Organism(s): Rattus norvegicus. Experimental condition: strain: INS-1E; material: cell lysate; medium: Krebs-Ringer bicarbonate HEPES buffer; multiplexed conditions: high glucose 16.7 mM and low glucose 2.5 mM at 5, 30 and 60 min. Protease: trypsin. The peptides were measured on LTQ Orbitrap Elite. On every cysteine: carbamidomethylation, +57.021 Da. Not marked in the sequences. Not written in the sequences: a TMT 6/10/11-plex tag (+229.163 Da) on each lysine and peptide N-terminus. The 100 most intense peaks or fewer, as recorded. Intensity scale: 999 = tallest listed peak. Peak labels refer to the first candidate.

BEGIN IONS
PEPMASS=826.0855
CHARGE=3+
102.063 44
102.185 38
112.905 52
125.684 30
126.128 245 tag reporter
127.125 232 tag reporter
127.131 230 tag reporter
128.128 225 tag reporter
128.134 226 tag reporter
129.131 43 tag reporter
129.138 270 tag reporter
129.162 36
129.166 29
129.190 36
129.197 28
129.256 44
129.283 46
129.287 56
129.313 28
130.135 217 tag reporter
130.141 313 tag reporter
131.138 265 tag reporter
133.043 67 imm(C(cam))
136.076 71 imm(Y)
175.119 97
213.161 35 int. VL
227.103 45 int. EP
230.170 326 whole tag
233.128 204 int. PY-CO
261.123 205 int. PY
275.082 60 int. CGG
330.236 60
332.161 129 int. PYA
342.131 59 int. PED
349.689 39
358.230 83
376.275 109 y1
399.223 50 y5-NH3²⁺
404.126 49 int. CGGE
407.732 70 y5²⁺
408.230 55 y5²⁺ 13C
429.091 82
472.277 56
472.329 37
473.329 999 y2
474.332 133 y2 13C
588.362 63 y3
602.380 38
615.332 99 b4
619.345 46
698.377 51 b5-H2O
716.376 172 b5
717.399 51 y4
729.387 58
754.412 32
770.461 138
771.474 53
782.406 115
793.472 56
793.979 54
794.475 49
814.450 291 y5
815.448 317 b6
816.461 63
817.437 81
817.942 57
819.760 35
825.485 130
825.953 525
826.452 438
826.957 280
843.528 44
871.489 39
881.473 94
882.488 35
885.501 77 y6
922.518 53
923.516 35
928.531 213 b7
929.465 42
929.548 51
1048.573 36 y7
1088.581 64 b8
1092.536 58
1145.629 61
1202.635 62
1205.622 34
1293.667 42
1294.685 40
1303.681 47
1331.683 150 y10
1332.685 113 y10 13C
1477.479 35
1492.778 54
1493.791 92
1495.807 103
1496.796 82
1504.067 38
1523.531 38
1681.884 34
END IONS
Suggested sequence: EQGATVLCGGEPYAPEDPK (prob. 0.99)
Calculated mass: 2475.2357 Da
Precursor mass error: -0.4 ppm
Intensity explained: 60%
Bond coverage: 13 of 18
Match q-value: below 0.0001
Protein match: 4-trimethylaminobutyraldehyde dehydrogenase (Aldh9a1, Q9JLJ3)
Organism: Rattus norvegicus
Measured neutral mass: 2475.235 Da
Stretches of unproven order: E1-A4, G10-P12